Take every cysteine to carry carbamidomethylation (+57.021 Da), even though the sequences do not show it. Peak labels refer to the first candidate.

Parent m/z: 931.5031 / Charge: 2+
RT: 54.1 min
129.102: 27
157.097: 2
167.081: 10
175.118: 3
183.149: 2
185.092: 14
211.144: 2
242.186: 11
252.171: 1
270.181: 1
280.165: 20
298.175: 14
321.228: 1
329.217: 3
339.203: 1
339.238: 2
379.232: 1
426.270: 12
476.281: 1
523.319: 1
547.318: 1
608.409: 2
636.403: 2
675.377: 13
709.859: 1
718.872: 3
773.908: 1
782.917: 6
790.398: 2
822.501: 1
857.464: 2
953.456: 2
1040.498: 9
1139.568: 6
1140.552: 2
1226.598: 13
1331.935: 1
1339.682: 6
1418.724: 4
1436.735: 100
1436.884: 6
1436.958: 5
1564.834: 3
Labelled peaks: 175.118 = y_1 +R | 476.281 = y_4 +TSL | 547.318 = y_5 +A | 675.377 = y_6 +Q | 790.398 = y_7 +D | 1040.498 = y_9 +SY | 1139.568 = y_10 +V | 1226.598 = y_11 +S | 1339.682 = y_12 +L | 1436.735 = y_13 +P | 718.872 = y_13++ | 1564.834 = y_14 +K | 782.917 = y_14++ | 185.092 = b_2 +PS | 298.175 = b_3 +L | 426.270 = b_4 +K | 523.319 = b_5 +P | 636.403 = b_6 +L | 822.501 = b_8 +SV | 1418.724 = y_13-H2O | 709.859 = y_13-H2O++ | 773.908 = y_14-H2O++ | 167.081 = b_2-H2O | 280.165 = b_3-H2O | 157.097 = a_2 | 270.181 = a_3 | 608.409 = a_6 | 183.149 = internal PL-CO | 211.144 = internal PL | 242.186 = internal LK | 329.217 = internal SLK | 339.238 = internal LKP
Candidates, best first:
1) PSLKPLSVSYDQATSLR | 0.99
Theoretical neutral mass: 1860.9945 Da
Precursor mass error: -1.5 ppm
Share of listed intensity explained: 84%
Cleavages seen: 12 of 16
Protein: Carbonic anhydrase 2 (CA2, P00918)
Measured neutral mass: 1860.992 Da
Order not shown by the fragments: P1-S2, S9-Y10, T14-L16

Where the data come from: Biological source: Homo sapiens. Sample conditions: clinical group: histologically normal; time: adult; material: retina; extract: basic reversed-phase peptide fractionation; method: basic reversed-phase fractionation, LTQ Orbitrap Elite; fraction: 14. Method used for fragmentation: HCD.